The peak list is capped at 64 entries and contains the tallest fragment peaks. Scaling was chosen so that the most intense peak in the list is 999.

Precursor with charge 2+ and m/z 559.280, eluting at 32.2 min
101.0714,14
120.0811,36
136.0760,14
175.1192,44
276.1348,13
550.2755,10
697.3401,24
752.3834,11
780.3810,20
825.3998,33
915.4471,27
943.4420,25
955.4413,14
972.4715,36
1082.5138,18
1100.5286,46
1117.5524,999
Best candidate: GAFQRGYYR [90%]
Modifications: none; Formula: C51H72N16O13; Backbone bonds with an ion: 3 of 8; Species: Homo sapiens; Stretches of unproven order: G1-F3, Q4-Y7
Peak annotations: a2+ 101.0714, Imm-F 120.0811, Imm-Y 136.0760, y1+ 175.1192, b3+ 276.1348, prec-H2O++ 550.2755, y5-NH3+ 697.3401, a7+ 752.3834, b7+ 780.3810, y6-NH3+ 825.3998, a8+ 915.4471, b8+ 943.4420, y7-NH3+ 972.4715, prec+ 1117.5524

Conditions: This sample is of Homo sapiens origin. Experimental condition: extract: MHC class I immunoprecipitated peptides. The workflow contained no protease digestion step. Note that the instrument was orbitrap.